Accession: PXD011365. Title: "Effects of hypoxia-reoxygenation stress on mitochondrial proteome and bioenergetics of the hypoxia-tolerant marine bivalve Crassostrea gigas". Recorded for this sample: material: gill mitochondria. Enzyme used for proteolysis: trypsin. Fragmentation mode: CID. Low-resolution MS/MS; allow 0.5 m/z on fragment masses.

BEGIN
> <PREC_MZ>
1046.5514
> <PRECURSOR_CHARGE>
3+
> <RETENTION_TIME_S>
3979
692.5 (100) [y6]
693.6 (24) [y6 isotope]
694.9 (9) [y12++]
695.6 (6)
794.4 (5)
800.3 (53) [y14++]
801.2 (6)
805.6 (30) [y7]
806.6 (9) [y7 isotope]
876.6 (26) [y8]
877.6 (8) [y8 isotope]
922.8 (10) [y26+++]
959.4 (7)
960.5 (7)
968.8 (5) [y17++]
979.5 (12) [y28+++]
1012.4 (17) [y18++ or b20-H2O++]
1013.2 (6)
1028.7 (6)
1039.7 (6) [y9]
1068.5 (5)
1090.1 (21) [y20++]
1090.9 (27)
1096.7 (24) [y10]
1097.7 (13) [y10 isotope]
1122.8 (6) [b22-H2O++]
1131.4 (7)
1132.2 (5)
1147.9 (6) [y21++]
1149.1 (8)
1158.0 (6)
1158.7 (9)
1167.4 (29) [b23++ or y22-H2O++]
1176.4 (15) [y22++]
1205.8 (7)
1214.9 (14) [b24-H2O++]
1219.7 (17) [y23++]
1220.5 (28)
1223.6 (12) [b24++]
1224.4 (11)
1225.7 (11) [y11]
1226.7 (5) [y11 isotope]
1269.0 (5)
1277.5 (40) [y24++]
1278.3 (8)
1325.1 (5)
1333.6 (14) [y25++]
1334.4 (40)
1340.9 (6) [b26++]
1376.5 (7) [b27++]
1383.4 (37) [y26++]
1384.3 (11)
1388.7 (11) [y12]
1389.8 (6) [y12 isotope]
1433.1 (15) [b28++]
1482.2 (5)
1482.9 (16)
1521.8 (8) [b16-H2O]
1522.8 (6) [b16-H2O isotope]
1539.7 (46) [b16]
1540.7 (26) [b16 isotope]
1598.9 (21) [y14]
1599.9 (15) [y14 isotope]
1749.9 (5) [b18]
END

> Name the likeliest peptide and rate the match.
TTGIVLDSGDGVSHTVPIYEGYALPHAIVR
Estimated probability: 0.99

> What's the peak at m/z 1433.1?
It is b28++ at m/z 1433.1: the first 28 residues (TTGIVLDSGDGVSHTVPIYEGYALPHAI), charge 2+.

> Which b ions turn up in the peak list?
b16, b18, b24, b26, b27 and b28.

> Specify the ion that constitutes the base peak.
m/z 692.5 is labelled y6, which refers to the last 6 residues (PHAIVR), charge 1+.

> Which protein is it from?
Actin-2 (A0A8W8M4F9), residues 149 to 178.